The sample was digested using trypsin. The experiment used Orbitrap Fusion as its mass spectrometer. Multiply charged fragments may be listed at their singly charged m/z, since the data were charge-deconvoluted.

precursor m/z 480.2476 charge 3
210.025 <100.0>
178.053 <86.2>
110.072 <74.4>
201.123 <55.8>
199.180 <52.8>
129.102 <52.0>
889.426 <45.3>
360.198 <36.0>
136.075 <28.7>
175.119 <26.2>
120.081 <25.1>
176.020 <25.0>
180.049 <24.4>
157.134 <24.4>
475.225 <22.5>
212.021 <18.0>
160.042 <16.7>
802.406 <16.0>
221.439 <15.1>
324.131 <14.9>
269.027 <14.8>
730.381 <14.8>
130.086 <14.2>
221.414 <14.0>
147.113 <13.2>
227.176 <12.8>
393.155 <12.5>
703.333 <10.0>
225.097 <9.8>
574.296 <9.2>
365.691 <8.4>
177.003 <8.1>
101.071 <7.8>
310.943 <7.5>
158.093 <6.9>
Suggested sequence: LLDAHSVEVDGQR (99%)
Molecular formula: C60H99N19O22
Calculated mass: 1437.7212 Da
Precursor mass error: -0.2 ppm
Intensity explained: 36%
Bond coverage: 8 of 12
Precursor neutral mass: 1437.721 Da
Assignments: 101.071 [imm Q] | 110.072 [imm H] | 158.093 [y1-NH3] | 175.119 [y1] | 199.180 [a2] | 227.176 [b2] | 324.131 [internal DAH] | 360.198 [y3] | 475.225 [y4] | 574.296 [y5] | 703.333 [y6] | 802.406 [y7] | 889.426 [y8]